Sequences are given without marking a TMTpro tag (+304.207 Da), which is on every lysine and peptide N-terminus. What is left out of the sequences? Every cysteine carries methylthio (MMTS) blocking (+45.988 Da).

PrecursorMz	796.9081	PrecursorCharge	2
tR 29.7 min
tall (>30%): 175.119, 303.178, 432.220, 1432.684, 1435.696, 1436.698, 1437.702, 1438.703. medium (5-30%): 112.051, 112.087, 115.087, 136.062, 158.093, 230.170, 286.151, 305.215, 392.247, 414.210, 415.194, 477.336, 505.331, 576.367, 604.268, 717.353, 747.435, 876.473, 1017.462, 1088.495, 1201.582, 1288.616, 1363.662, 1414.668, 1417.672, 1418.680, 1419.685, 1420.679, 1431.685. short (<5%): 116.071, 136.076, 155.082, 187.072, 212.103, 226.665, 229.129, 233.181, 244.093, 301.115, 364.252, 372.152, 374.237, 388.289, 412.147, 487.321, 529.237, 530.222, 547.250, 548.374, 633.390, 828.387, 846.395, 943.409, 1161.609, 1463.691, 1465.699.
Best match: SLAGNELGDEGAR
Assignment confidence: 99%
Chemical formula: C59[13C]7H110N18[15N]2O25; Calculated monoisotopic mass: 1591.8127 Da; Precursor error: -6.9 ppm; Explained intensity: 55%; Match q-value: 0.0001; Protein: Ribonuclease inhibitor (RNH1, P13489); Organism: Homo sapiens; Precursor neutral mass: 1591.802 Da; Specificity: one end was not made by the enzyme
Assigned peaks:
R-NH3 immonium	112.087
y1-NH3	158.093
y1	175.119
internal EG	187.072
y2-NH3	229.129
internal NE	244.093
y3-NH3	286.151
internal GNE	301.115
y3	303.178
intact tag	305.215
a1	364.252
internal AGNE	372.152
b1	392.247
y4-H2O	414.210
y4-NH3	415.194
y4	432.220
a2	477.336
b2-H2O	487.321
b2	505.331
y5-H2O	529.237
y5-NH3	530.222
y5	547.250
a3	548.374
b3	576.367
y6	604.268
b4	633.390
y7	717.353
b5	747.435
y8-H2O	828.387
y8	846.395
b6	876.473
y9-NH3	943.409
y10	1017.462
y11	1088.495
b9	1161.609
y12	1201.582

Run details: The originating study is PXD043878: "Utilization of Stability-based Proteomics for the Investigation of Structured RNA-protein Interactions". The sample was obtained from Homo sapiens. Conditions of this sample: strain: LNCaP; material: nuclear lysate. Peptides were produced with trypsin as the protease. These are HCD spectra acquired on Orbitrap Exploris 480.